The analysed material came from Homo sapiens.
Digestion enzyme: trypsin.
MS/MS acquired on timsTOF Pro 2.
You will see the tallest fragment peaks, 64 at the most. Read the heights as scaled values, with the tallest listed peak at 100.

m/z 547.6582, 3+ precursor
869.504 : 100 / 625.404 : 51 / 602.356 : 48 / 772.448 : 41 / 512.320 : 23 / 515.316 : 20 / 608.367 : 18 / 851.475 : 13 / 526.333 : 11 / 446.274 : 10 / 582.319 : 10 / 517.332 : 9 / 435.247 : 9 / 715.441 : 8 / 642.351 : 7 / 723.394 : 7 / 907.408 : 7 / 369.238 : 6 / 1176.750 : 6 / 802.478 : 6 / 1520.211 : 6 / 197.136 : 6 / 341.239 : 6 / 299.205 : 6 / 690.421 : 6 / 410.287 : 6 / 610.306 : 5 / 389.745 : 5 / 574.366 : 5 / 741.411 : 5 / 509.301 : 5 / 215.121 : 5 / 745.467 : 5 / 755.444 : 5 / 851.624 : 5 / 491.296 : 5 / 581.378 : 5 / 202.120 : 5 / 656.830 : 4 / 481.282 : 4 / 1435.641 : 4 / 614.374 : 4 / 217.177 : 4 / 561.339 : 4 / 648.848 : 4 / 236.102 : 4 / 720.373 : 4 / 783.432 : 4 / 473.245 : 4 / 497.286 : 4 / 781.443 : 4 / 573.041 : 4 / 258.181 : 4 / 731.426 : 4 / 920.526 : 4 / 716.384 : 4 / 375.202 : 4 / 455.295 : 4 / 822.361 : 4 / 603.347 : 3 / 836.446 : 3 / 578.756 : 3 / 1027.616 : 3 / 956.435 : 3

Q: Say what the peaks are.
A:
* 515.316 = y5+
* 602.356 = y6+ +S
* 715.441 = y7+ +L
* 772.448 = y8+ +G
* 869.504 = y9+ +P
* 299.205 = b3+ +GLK
* 512.320 = b5+ +VN
* 625.404 = b6+ +L
* 608.367 = b6-NH3+
* 755.444 = b7-NH3+
* 603.347 = b12-H2O++
* 375.202 = int. NLF
* 455.295 = int. LKVN

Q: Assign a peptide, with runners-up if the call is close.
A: GLKVNLFPGLSPSALK
How sure: 0.99
Other candidates: nothing close